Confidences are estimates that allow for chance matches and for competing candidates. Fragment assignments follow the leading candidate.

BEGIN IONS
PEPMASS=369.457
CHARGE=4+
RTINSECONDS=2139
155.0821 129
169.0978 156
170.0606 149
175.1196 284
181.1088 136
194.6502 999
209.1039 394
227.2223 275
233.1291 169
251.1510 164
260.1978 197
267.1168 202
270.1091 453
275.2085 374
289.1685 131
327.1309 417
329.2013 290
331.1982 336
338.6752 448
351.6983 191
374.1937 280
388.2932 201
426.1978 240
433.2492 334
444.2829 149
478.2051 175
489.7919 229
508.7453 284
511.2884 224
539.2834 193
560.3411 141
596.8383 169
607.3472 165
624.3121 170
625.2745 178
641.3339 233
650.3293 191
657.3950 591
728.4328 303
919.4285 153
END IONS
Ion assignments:
mz,ion
169.0978,b2
194.6502,y3(2+)
270.1091,internal PGD
275.2085,y2
289.1685,y8(3+)
327.1309,internal PGGD
329.2013,y6(2+)
351.6983,y14(4+)
374.1937,b8(2+)
388.2932,y3
426.1978,internal PGGDV
433.2492,y8(2+)
489.7919,y9(2+)
511.2884,internal PGDLK
539.2834,internal PGGDVL
560.3411,y5
596.8383,y11(2+)
657.3950,y6
728.4328,y7
What it could be:
1. APGGDVLHAPGDLKK (high)
Modifications: none; Molecular formula: C65H107N19O20; Explained intensity: 56%; Neutral mass: 1473.799 Da; Order not shown by the fragments: D5-V6, G11-D12

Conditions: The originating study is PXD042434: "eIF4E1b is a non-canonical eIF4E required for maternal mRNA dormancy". Taxonomy: Danio rerio. Proteins were subjected to digestion with trypsin. Precursor fragmentation: HCD.